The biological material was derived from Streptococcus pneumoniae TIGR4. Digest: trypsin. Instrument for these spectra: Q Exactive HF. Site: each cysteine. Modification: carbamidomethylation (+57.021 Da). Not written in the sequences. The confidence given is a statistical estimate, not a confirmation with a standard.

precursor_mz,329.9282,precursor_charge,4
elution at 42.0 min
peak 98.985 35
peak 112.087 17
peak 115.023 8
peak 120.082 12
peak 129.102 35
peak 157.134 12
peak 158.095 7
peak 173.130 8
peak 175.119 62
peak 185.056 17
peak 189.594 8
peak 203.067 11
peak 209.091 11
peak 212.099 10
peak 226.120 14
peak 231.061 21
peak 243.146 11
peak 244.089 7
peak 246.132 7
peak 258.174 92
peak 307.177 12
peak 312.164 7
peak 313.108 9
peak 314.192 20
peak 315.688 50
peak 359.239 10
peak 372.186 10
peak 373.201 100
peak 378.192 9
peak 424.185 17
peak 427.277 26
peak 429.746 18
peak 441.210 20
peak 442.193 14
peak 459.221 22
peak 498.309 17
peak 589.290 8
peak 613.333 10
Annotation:
ion	m/z
y_1	175.119
y_4++	258.174
y_5++	315.688
y_6++	373.201
y_7++	429.746
b_2	243.146
b_3	372.186
b_4	459.221
y_1-NH3	158.095
y_2-NH3	314.192
y_3-NH3	427.277
y_4-NH3	498.309
y_5-NH3	613.333
y_5-NH3++	307.177
b_2-NH3	226.120
b_4-H2O	441.210
b_4-NH3	442.193
internal DD-CO	203.067
internal DD	231.061
imm(R-NH3)	112.087
ID: KNESLDDALRR
Match probability: 99%
Competing matches: none close
Theoretical neutral mass: 1315.6844 Da | Error: -0.6 ppm | Intensity explained: 71% | Bond coverage: 7 of 10 | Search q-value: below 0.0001 | Source protein: Small ribosomal subunit protein bS21 (rpsU, P66524) | Protein positions: 8-18 | Observed mass: 1315.684 Da | Residues the ladder does not order: K1-N2, A8-R10